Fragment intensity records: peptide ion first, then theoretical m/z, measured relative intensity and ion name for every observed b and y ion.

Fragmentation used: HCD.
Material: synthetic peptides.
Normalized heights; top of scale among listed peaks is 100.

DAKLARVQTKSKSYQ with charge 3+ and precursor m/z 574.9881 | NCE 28
> 147.076   32% "y1"
> 187.071   7% "b2"
> 310.140   7% "y2"
> 315.166   4% "b3"
> 328.198   2% "b6²⁺"
> 370.701   1% "y6²⁺"
> 377.732   1% "b7²⁺"
> 397.172   2% "y3"
> 421.224   1% "y7²⁺"
> 428.250   12% "b4"
> 441.761   4% "b8²⁺"
> 492.285   1% "b9²⁺"
> 499.287   2% "b5"
> 525.267   2% "y4"
> 556.333   6% "b10²⁺"
> 599.849   2% "b11²⁺"
> 612.299   6% "y5"
> 612.838   6% "y10²⁺"
> 648.357   51% "y11²⁺"
> 663.896   7% "b12²⁺"
> 704.899   100% "y12²⁺"
> 707.412   5% "b13²⁺"
> 740.394   2% "y6"
> 768.946   25% "y13²⁺"
> 788.944   21% "b14²⁺"
> 841.441   3% "y7"
> 882.516   1% "b8"
> 983.563   1% "b9"

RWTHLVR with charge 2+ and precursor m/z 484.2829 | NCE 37
> 175.119   100% "y1"
> 262.669   3% "y4²⁺"
> 274.187   6% "y2"
> 291.151   27% "b4²⁺"
> 313.193   4% "y5²⁺"
> 343.188   3% "b2"
> 347.693   18% "b5²⁺"
> 387.271   7% "y3"
> 397.227   3% "b6²⁺"
> 444.235   8% "b3"
> 524.330   11% "y4"
> 581.294   54% "b4"
> 625.378   34% "y5"
> 694.378   26% "b5"
> 793.447   17% "b6"
> 811.457   37% "y6"

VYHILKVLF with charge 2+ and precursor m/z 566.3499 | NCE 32
> 166.086   24% "y1"
> 263.139   6% "b2"
> 279.170   31% "y2"
> 377.734   7% "b6²⁺"
> 378.239   3% "y3"
> 400.198   68% "b3"
> 427.268   11% "b7²⁺"
> 435.284   100% "y7²⁺"
> 483.810   12% "b8²⁺"
> 506.334   11% "y4"
> 513.282   28% "b4"
> 516.816   19% "y8²⁺"
> 619.418   24% "y5"
> 626.366   23% "b5"
> 732.502   17% "y6"
> 754.461   16% "b6"
> 853.529   23% "b7"
> 869.561   14% "y7"
> 966.614   5% "b8"
> 1032.624   1% "y8"

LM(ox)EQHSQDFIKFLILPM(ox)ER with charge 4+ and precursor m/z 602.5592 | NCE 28
> 175.119   2% "y1"
> 261.127   7% "b2"
> 274.628   23% "y4²⁺"
> 331.171   6% "y5²⁺"
> 371.663   2% "b6²⁺"
> 390.169   3% "b3"
> 435.692   3% "b7²⁺"
> 451.197   3% "y3"
> 493.206   6% "b8²⁺"
> 507.578   2% "b12³⁺"
> 545.273   12% "b13³⁺"
> 548.250   100% "y4"
> 566.740   4% "b9²⁺"
> 581.836   3% "y9²⁺"
> 582.968   7% "b14³⁺"
> 620.662   7% "b15³⁺"
> 623.282   4% "b10²⁺"
> 655.287   2% "b5"
> 661.334   24% "y5"
> 687.330   6% "b11²⁺"
> 716.370   13% "y17³⁺"
> 760.864   7% "b12²⁺"
> 765.382   22% "y18³⁺"
> 769.426   5% "y12²⁺"
> 774.418   17% "y6"
> 817.406   23% "b13²⁺"
> 873.948   25% "b14²⁺"
> 887.502   6% "y7"
> 930.490   4% "b15²⁺"
> 985.404   3% "b8"
> 1034.570   3% "y8"
> 1132.473   4% "b9"
> 1245.557   10% "b10"

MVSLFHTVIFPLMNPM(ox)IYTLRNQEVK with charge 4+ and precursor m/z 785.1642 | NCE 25
> 147.113   9% "y1"
> 231.116   25% "b2"
> 246.181   6% "y2"
> 318.148   4% "b3"
> 458.241   10% "b8²⁺"
> 503.269   7% "y12³⁺"
> 514.784   8% "b9²⁺"
> 541.284   3% "y13³⁺"
> 588.318   7% "b10²⁺"
> 636.844   17% "b11²⁺"
> 655.010   80% "y16³⁺"
> 693.386   10% "b12²⁺"
> 704.032   32% "y17³⁺"
> 715.360   9% "b6"
> 754.401   34% "y12²⁺"
> 811.422   31% "y13²⁺"
> 816.407   10% "b7"
> 876.942   36% "y14²⁺"
> 915.476   21% "b8"
> 933.484   20% "y15²⁺"
> 969.847   30% "y24³⁺"
> 982.011   100% "y16²⁺"
> 1002.870   8% "y25³⁺"
> 1028.560   36% "b9"
> 1055.545   17% "y17²⁺"
> 1175.628   26% "b10"

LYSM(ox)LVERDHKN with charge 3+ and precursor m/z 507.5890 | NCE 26
> 133.061   3% "y1"
> 261.156   5% "y2"
> 277.155   11% "b2"
> 335.175   1% "y5²⁺"
> 364.187   1% "b3"
> 398.215   7% "y3"
> 399.696   1% "y6²⁺"
> 449.230   1% "y7²⁺"
> 504.763   1% "b8²⁺"
> 505.773   3% "y8²⁺"
> 511.222   1% "b4"
> 562.276   1% "b9²⁺"
> 579.290   4% "y9²⁺"
> 622.806   100% "y10²⁺"
> 624.306   4% "b5"
> 630.806   1% "b10²⁺"
> 669.343   1% "y5"
> 694.853   3% "b11²⁺"
> 704.338   49% "y11²⁺"
> 798.385   2% "y6"
> 897.454   2% "y7"

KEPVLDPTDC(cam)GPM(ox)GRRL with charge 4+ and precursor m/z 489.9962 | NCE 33
> 132.102   100% "y1"
> 258.145   22% "b2"
> 288.203   3% "y2"
> 355.198   5% "b3"
> 373.211   19% "y6²⁺"
> 401.721   12% "y7²⁺"
> 425.869   56% "y11³⁺"
> 454.266   71% "b4"
> 481.737   65% "y8²⁺"
> 539.250   36% "y9²⁺"
> 589.774   59% "y10²⁺"
> 638.300   52% "y11²⁺"
> 655.308   5% "b12²⁺"
> 682.377   31% "b6"
> 695.814   5% "y12²⁺"
> 745.414   22% "y6"

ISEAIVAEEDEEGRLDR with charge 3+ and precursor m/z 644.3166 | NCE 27
> 175.119   7% "y1"
> 201.123   19% "b2"
> 330.166   5% "b3"
> 373.201   4% "y6²⁺"
> 401.203   26% "b4"
> 437.723   5% "y7²⁺"
> 495.236   5% "y8²⁺"
> 514.287   5% "b5"
> 559.757   6% "y9²⁺"
> 624.279   15% "y10²⁺"
> 659.797   59% "y11²⁺"
> 709.331   100% "y12²⁺"
> 765.873   54% "y13²⁺"
> 801.392   47% "y14²⁺"
> 865.913   61% "y15²⁺"
> 909.429   79% "y16²⁺"

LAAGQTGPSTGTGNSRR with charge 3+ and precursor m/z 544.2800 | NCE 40
> 175.119   23% "y1"
> 185.128   60% "b2"
> 256.166   8% "b3"
> 313.187   3% "b4"
> 374.196   4% "y7²⁺"
> 424.720   7% "y8²⁺"
> 468.236   4% "y9²⁺"
> 516.763   35% "y10²⁺"
> 545.273   79% "y11²⁺"
> 595.797   78% "y12²⁺"
> 659.827   15% "y13²⁺"
> 688.337   64% "y14²⁺"
> 723.856   100% "y15²⁺"
> 759.374   49% "y16²⁺"
> 848.433   3% "y8"

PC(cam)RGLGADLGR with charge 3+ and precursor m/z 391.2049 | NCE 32
> 175.119   40% "y1"
> 232.140   17% "y2"
> 236.110   11% "b4²⁺"
> 345.224   68% "y3"
> 414.192   8% "b3"
> 414.195   8% "b8²⁺"
> 457.762   10% "y9²⁺"
> 460.251   32% "y4"
> 471.213   10% "b4"
> 531.289   10% "y5"
> 537.777   100% "y10²⁺"
> 588.310   27% "y6"
> 641.319   16% "b6"
> 827.383   9% "b8"

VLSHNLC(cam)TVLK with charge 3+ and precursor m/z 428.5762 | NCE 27
> 147.113   28% "y1"
> 213.160   14% "b2"
> 260.197   29% "y2"
> 359.265   5% "y3"
> 424.239   2% "y7²⁺"
> 460.313   11% "y4"
> 492.768   63% "y8²⁺"
> 536.284   100% "y9²⁺"
> 551.294   5% "b5"
> 592.826   88% "y10²⁺"
> 620.344   16% "y5"
> 664.378   2% "b6"
> 733.428   15% "y6"
> 847.471   41% "y7"
> 925.456   9% "b8"
> 984.530   2% "y8"

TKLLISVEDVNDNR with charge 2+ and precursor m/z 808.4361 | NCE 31
> 175.119   5% "y1"
> 230.150   35% "b2"
> 289.162   34% "y2"
> 343.234   33% "b3"
> 456.318   33% "b4"
> 518.232   7% "y4"
> 569.402   21% "b5"
> 617.300   20% "y5"
> 656.434   4% "b6"
> 732.327   14% "y6"
> 755.503   3% "b7"
> 757.912   3% "y13²⁺"
> 861.370   26% "y7"
> 884.545   1% "b8"
> 960.438   21% "y8"
> 999.572   2% "b9"
> 1047.470   100% "y9"
> 1098.641   1% "b10"
> 1160.554   55% "y10"
> 1273.638   35% "y11"
> 1327.710   2% "b12"
> 1386.722   27% "y12"

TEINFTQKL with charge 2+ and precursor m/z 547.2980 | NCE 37
> 132.102   3% "y1"
> 231.098   100% "b2"
> 260.197   36% "y2"
> 344.182   4% "b3"
> 388.255   9% "y3"
> 489.303   18% "y4"
> 605.293   3% "b5"
> 636.372   12% "y5"
> 750.414   21% "y6"
> 863.499   14% "y7"
> 992.541   1% "y8"

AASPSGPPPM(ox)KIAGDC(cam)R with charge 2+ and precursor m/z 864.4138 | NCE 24
> 175.119   11% "y1"
> 335.150   65% "y2"
> 471.220   13% "b6"
> 568.273   13% "b7"
> 578.235   15% "y5"
> 629.308   21% "y11²⁺"
> 657.818   18% "y12²⁺"
> 691.319   14% "y6"
> 749.861   100% "y14²⁺"
> 793.377   56% "y15²⁺"
> 1221.630   16% "b13"
> 1257.608   19% "y11"
> 1393.678   58% "b15"